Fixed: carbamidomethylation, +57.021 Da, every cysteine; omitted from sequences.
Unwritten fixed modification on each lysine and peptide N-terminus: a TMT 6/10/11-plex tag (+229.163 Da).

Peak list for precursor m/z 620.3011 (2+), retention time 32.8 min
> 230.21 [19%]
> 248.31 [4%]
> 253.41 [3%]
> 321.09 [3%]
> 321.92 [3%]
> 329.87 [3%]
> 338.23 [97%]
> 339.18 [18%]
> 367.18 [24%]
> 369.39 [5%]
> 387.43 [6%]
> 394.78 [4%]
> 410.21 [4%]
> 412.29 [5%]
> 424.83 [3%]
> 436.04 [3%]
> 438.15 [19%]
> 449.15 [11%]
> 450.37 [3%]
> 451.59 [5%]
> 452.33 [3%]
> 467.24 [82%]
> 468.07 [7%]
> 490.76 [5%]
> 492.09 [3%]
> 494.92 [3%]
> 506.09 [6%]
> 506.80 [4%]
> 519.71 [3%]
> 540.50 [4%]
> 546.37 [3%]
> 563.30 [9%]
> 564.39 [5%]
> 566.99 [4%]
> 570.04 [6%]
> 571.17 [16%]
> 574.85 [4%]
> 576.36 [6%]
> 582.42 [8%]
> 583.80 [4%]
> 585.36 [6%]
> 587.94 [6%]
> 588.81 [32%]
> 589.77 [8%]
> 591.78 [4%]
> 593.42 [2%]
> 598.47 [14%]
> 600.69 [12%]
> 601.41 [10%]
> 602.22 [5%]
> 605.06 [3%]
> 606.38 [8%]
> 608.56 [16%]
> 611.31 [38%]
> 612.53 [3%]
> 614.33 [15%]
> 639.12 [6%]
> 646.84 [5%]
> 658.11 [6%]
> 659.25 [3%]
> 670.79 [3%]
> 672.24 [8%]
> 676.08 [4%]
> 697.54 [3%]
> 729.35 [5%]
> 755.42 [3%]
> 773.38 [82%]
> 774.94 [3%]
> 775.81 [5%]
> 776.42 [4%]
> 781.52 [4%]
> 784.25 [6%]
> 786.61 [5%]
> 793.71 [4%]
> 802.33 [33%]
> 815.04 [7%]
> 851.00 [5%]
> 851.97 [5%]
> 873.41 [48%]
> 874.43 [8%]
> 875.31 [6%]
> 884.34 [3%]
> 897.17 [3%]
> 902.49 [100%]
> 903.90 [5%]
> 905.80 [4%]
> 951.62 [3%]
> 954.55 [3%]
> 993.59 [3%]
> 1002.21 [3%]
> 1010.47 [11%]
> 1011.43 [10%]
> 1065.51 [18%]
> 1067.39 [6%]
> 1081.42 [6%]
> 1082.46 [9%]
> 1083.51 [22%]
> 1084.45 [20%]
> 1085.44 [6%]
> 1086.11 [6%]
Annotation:
- y2 +YR, 338.23
- y3 +Q[Deamidated], 467.24
- y6 +YGD, 802.33
- y7 +A, 873.41
- b1 +H, 367.18
- b2 +A, 438.15
- b3 +Y, 601.41
- b5 +GD, 773.38
- b6 +Q[Deamidated], 902.49
- b7 +Y, 1065.51
- y3-H2O, 449.15
- b5-H2O, 755.42
- b6-H2O, 884.34
- a2, 410.21
- precursor-H2O(2+), 611.31
- y3 iso1, 468.07
- b3 iso1, 602.22
Candidates:
- HAYGDQ[Deamidated]YR (confidence 0.99)
Mods: deamidation on Q6
Bonds covered: 6 of 7
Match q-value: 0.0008
Protein: Isocitrate dehydrogenase [NADP] (PAPYR_1538, A0ABQ8USP9)
Position in protein: 135-142
Taxon: Paratrimastix pyriformis
Observed mass: 1238.588 Da
Residues whose order the peaks leave open: G4-D5

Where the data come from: Taxon: Paratrimastix pyriformis. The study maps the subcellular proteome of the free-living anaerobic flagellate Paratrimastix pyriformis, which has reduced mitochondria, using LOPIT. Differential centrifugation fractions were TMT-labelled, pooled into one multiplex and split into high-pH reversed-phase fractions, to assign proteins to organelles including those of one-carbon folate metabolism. The sample: material: cells; tmt channels: differential centrifugation subcellular fractions (LOPIT). Proteins were subjected to digestion with trypsin. Fragment spectra were generated by CID and measured on Orbitrap Fusion. Expect fragment mass errors of up to 0.5 m/z.